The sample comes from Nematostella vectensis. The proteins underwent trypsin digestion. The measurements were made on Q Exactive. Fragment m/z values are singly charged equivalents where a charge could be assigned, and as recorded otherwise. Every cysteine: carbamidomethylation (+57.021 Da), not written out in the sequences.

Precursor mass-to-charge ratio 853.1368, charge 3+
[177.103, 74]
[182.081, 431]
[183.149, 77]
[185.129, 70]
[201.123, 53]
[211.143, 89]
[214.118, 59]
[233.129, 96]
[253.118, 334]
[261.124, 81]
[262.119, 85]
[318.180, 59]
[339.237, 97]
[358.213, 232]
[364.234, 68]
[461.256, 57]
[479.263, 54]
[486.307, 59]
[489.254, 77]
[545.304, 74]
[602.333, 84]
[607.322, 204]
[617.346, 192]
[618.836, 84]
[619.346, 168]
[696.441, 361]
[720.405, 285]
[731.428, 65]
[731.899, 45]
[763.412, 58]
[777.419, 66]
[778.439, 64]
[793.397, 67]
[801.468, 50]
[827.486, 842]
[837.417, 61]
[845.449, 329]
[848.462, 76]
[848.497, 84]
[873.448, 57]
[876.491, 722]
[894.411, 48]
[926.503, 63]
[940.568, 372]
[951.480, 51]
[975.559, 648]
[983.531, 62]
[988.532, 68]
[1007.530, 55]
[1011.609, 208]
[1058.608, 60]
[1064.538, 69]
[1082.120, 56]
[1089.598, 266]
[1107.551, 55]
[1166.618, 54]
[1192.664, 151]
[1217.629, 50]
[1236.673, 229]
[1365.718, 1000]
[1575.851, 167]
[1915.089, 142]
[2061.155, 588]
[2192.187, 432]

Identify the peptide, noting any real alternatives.
LLHDQIGVVNFEPLKPLFMLAY
Match probability: 0.99

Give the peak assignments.
182.081 y1
253.118 y2
1192.664 y10
364.234 b3
479.263 b4
607.322 b5
720.405 b6
777.419 b7
876.491 b8
975.559 b9
1089.598 b10
545.304 b10++
1236.673 b11
618.836 b11++
1365.718 b12
731.899 b13++
1575.851 b14
2061.155 b18
2192.187 b19
461.256 b4-H2O
848.497 a8
183.149 int(PL-CO)
185.129 int(LA)
211.143 int(PL)
214.118 int(VN)
262.119 int(NF)
339.237 int(PLK)
358.213 int(PLF)
486.307 int(KPLF)
489.254 int(PLFM)
602.333 int(PLFML)
696.441 int(PLKPLF)